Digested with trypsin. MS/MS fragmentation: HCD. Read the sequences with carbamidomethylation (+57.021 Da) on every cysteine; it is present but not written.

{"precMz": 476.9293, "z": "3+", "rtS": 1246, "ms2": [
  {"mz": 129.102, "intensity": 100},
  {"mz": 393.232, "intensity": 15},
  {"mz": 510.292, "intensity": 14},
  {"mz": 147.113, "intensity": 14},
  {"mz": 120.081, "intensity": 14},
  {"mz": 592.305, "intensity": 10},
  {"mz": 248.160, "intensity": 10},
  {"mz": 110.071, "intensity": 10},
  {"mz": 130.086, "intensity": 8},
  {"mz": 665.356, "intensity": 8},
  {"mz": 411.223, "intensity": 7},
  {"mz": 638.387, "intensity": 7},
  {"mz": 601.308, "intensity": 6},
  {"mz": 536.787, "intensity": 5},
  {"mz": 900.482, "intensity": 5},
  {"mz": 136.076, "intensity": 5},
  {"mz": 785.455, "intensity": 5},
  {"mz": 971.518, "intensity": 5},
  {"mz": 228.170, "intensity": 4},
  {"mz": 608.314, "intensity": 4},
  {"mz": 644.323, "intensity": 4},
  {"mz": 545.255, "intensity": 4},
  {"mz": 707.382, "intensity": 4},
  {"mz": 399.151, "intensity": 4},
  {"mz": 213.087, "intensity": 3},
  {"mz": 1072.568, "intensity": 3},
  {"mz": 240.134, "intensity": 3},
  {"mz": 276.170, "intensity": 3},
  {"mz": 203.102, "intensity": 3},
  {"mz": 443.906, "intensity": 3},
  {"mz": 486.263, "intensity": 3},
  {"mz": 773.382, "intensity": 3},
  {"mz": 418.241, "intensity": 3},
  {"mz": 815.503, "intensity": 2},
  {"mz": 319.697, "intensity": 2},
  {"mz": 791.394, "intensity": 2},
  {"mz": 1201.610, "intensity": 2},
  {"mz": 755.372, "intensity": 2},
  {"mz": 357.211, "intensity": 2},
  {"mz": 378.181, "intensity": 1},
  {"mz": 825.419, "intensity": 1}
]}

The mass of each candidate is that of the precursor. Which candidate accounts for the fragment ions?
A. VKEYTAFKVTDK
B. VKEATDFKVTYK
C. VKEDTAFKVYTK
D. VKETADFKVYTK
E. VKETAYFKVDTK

The answer is D, VKETADFKVYTK.

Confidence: 99%
Annotation:
immonium F: 120.08
y1-H2O: 129.10
y1-NH3: 130.09
immonium Y: 136.08
y1: 147.11
b2: 228.17
y2: 248.16
int(FK): 276.17
y5²⁺: 319.70
b3: 357.21
y6²⁺: 393.23
y3: 411.22
y11³⁺: 443.91
y8²⁺: 486.26
y4: 510.29
y9²⁺: 536.79
y10-H2O²⁺: 592.31
y10²⁺: 601.31
y5: 638.39
b6: 644.32
y11²⁺: 665.36
b7-H2O: 773.38
y6: 785.46
b7: 791.39
y7: 900.48
y8: 971.52
y9: 1072.57
y10: 1201.61